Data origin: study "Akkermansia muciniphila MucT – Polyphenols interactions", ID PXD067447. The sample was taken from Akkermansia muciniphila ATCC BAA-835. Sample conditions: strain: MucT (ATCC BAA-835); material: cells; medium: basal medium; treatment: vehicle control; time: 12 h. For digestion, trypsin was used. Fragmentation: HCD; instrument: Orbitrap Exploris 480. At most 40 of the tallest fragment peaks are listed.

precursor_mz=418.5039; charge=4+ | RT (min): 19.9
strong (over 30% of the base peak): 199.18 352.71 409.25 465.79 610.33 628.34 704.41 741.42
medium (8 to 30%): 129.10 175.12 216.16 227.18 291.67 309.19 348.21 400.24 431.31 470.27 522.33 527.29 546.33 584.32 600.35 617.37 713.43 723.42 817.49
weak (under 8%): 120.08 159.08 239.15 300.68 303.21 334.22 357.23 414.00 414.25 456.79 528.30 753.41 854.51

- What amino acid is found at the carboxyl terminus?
  The residue is arginine (R).

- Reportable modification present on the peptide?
  None.

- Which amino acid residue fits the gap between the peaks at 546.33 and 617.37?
  Here the gap is 71.04, a match for alanine (A) with its residue mass of 71.04.

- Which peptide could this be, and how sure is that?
  #1 VRVDGTLLLSADKKR | secure

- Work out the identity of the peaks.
  175.12	y1 +R
303.21	y2 +K
431.31	y3 +K
216.16	y3^2
546.33	y4 +D
617.37	y5 +A
309.19	y5^2
704.41	y6 +S
352.71	y6^2
817.49	y7 +L
409.25	y7^2
465.79	y8^2 +L
522.33	y9^2 +L
470.27	b4
527.29	b5 +G
628.34	b6 +T
741.42	b7 +L
854.51	b8 +L
600.35	y5-NH3
300.68	y5-NH3^2
400.24	y7-H2O^2
456.79	y8-H2O^2
239.15	b2-NH3
120.08	b2-NH3^2
610.33	b6-H2O
723.42	b7-H2O
713.43	a7
414.00	prec-H2O^4
414.25	prec-NH3^4
159.08	internal-GT
199.18	internal-LL-CO
227.18	internal-LL

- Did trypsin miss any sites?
  The enzyme failed to cut after R2, K13 and K14, giving a count of 3.